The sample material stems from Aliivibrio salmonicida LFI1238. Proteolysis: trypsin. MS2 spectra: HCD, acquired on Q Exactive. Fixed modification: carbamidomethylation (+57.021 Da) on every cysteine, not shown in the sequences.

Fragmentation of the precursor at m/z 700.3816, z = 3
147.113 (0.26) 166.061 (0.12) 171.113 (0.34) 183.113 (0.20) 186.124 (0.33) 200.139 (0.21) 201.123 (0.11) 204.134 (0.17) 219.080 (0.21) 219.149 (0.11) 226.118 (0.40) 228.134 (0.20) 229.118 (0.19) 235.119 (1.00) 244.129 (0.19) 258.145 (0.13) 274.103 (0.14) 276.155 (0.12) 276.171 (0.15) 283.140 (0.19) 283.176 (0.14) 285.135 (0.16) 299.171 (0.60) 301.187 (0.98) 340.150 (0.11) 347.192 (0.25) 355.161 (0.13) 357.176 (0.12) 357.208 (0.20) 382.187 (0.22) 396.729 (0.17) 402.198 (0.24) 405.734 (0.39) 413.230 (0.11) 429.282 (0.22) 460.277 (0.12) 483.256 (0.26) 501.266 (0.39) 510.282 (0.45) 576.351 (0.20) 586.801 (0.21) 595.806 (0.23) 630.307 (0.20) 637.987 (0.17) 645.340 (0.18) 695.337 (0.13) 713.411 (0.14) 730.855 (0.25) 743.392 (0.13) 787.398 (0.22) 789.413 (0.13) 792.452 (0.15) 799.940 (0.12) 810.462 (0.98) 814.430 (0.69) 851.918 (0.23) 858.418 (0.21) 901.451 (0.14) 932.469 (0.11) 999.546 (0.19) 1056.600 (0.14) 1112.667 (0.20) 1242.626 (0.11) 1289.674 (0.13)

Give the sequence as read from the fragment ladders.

Precursor m/z = 700.3816, charge = 3+, neutral mass = 2098.123 Da.

The y ions, taken from the C-terminus, build up from water plus a proton (19.018):
y1 147.113: +128.095 = K
y2 204.134: +57.021 = G
y3 301.187: +97.053 = P
y4 429.282: +128.095 = K
y5 576.351: +147.069 = F
y6 713.411: +137.060 = H
y7 810.462: +97.051 = P
y9 1056.600: +246.138 = a mass that would fit F + V
From the final y ion to the full peptide (MH+): 1042.53 = a gap, left open

Beginning at a proton (1.007), read the b ions from the N-terminus:
b(n) 274.103: +273.096 = a mass that would fit C(+57.02) + L/I, or S + W
b(n) 402.198: +128.095 = K
b(n) 501.266: +99.068 = V
b(n) 630.307: +129.041 = E
b(n) 743.392: +113.085 = L/I
b(n) 858.418: +115.026 = D
b(n) 1289.674: +431.256 = a gap, left open

Across the two ladders, b 858.418 to the complement of y 1056.600: 185.12 = a mass that would fit G + K

These steps get as far as <gap 273.096>KVELD<gap 185.12><gap 246.138>PHFKPGK, leaving the gaps open. L = Leu or Ile.

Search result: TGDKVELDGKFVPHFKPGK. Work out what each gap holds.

Gap 273.096 -> TGD (273.096)
Gap 185.12 -> GK (185.116)
Gap 246.138 -> FV (246.137)
Calculated mass 2098.121 Da; observed 2098.123 Da.

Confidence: very strong
Ion assignments: 147.113 = y_1, 186.124 = y_2-H2O, 201.123 = VE-CO internal, 204.134 = y_2, 229.118 = VE internal, 235.119 = PH internal, 244.129 = DK internal, 274.103 = b_3, 276.171 = KF internal, 283.176 = y_3-H2O, 285.135 = HF internal, 301.187 = y_3, 357.208 = y_6++, 382.187 = PHF internal, 402.198 = b_4, 405.734 = y_7++, 413.230 = HFK internal, 429.282 = y_4, 483.256 = b_5-H2O, 501.266 = b_5, 510.282 = PHFK internal, 576.351 = y_5, 586.801 = b_11-H2O++, 595.806 = b_11++, 630.307 = b_6, 645.340 = b_12++, 713.411 = y_6, 743.392 = b_7, 799.940 = y_14++, 810.462 = y_7, 858.418 = b_8, 999.546 = y_18++, 1056.600 = y_9, 1289.674 = b_12
Looks chimeric with: AVQVEIAM[Oxidation]NEGKPQEIAEK (3+, m/z 700.69): 171.113 = b_2, 276.155 = y_2, 299.171 = b_3, 347.192 = y_3, 460.277 = y_4, 814.430 = y_7, 1242.626 = y_11